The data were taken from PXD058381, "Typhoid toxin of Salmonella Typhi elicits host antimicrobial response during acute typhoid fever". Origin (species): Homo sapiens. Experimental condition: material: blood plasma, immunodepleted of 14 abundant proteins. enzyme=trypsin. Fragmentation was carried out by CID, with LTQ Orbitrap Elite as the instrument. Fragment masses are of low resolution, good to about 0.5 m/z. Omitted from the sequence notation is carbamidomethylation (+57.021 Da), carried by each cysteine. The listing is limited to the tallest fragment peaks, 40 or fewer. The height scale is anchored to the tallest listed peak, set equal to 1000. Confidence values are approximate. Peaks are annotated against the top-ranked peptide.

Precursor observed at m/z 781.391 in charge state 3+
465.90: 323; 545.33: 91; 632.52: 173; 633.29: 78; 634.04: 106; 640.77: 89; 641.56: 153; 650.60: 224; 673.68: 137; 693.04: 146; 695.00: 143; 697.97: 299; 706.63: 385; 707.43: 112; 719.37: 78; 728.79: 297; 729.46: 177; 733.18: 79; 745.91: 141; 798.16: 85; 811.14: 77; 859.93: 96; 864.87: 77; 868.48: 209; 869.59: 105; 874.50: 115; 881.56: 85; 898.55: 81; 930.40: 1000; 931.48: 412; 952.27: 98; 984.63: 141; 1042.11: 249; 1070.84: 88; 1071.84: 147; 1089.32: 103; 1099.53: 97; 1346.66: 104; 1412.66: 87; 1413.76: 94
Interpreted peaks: y5+ at 545.33, y8+ +PQC at 930.40, y8++ at 465.90, y18++ at 1071.84, b8+ at 868.48, b11++ +W[Oxidation]TQ at 650.60, b12+ +L at 1412.66, b12++ at 706.63, b17++ at 984.63, b11-H2O++ at 641.56, b12-H2O++ at 697.97, b8+ iso1 at 869.59, y8+ iso1 at 931.48, b12+ iso1 at 1413.76
Leading candidate: SITCIHGVW[Oxidation]TQLPQCVAIDK
Certainty: 0.35